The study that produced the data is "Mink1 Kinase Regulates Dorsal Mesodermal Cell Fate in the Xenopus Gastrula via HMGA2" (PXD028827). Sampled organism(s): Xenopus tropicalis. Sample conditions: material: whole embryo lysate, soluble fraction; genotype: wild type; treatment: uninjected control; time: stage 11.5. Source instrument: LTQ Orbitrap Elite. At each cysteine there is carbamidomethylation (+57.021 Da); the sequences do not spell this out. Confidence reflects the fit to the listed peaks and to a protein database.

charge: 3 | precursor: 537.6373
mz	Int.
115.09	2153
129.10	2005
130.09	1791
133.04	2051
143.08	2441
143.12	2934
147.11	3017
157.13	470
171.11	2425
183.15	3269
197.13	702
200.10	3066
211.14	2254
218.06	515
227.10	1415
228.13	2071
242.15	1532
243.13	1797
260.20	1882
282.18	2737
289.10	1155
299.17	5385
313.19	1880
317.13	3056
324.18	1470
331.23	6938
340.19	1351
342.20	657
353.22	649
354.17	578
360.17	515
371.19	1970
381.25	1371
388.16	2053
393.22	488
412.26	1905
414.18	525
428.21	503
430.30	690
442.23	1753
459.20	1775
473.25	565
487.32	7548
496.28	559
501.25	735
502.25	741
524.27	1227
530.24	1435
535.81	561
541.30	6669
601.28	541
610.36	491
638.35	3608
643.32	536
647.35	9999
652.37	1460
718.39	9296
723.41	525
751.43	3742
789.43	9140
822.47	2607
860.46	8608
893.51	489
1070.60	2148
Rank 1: VAQLEPLAAACGVALK - near certain
Modifications: only the fixed ones; Elemental formula: C71H123N19O21S; Calculated mass: 1609.8862 Da; Error: +2.4 ppm; Intensity explained: 90%
Fragment matches:
internal AA-CO 115.09
y1-H2O 129.10
y1-NH3 130.09
imm(C(cam)) 133.04
internal AA 143.08
a2 143.12
y1 147.11
b2 171.11
internal PL-CO 183.15
internal AQ 200.10
internal PL 211.14
internal CG 218.06
internal EP 227.10
internal GVA 228.13
internal QL 242.15
internal LE 243.13
y2 260.20
internal PLA 282.18
internal ACG 289.10
b3 299.17
internal AQL 313.19
internal CGV 317.13
y6 2+ 324.18
y3 331.23
internal LEP 340.19
internal PLAA 353.22
internal QLE 371.19
internal ACGV 388.16
b4 412.26
y4 430.30
internal AQLE 442.23
y5 487.32
b5-NH3 524.27
y11 2+ 535.81
b5 541.30
a6 610.36
b6 638.35
y6 647.35
y7 718.39
b7 751.43
y8 789.43
b8 822.47
y9 860.46
b9 893.51
y11 1070.60